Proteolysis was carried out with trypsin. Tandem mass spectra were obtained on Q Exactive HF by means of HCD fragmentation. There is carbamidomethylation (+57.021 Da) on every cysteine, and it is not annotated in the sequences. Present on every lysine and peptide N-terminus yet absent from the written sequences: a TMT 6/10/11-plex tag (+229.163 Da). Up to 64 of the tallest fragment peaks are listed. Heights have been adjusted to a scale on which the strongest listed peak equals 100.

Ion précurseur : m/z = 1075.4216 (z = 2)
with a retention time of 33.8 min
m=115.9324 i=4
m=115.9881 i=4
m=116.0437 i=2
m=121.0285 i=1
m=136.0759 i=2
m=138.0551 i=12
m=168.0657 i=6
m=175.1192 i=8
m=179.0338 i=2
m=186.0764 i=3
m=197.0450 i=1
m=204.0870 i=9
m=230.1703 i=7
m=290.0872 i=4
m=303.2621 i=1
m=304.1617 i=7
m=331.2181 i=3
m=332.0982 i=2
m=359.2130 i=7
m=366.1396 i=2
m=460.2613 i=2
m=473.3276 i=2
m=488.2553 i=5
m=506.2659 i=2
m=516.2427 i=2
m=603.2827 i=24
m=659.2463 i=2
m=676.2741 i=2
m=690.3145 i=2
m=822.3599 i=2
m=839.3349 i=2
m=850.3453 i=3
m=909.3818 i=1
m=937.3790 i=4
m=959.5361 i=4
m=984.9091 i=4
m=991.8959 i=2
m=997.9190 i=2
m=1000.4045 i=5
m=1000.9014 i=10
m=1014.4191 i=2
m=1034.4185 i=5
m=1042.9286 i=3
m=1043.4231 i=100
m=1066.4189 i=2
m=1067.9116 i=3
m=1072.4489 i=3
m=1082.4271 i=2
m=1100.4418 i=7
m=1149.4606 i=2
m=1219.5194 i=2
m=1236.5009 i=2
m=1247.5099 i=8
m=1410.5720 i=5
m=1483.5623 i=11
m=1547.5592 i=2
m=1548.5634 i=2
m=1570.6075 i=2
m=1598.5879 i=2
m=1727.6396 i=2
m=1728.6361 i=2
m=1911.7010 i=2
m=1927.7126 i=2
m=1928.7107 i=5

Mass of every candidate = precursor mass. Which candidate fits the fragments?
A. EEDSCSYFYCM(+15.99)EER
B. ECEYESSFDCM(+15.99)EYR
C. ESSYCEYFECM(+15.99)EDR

Candidate A.

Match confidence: 99%
Explained peaks:
imm(Y) 136.0759
y1 175.1192
tag ion 230.1703
y2 304.1617
a1 331.2181
b1 359.2130
a2 460.2613
b2 488.2553
y4-64 516.2427
b3 603.2827
y5-64 676.2741
b4 690.3145
y6-64 839.3349
b5 850.3453
a6 909.3818
b6 937.3790
p-64^2+ 1043.4231
p-18^2+ 1066.4189
a7 1072.4489
b7-18 1082.4271
b7 1100.4418
y8-64 1149.4606
a8 1219.5194
y9-64 1236.5009
b8 1247.5099
b9 1410.5720
y11-64 1483.5623
y11 1547.5592
y11 isotope 1548.5634
b10 1570.6075
y12-64 1598.5879
y13-64 1727.6396
y13-64 isotope 1728.6361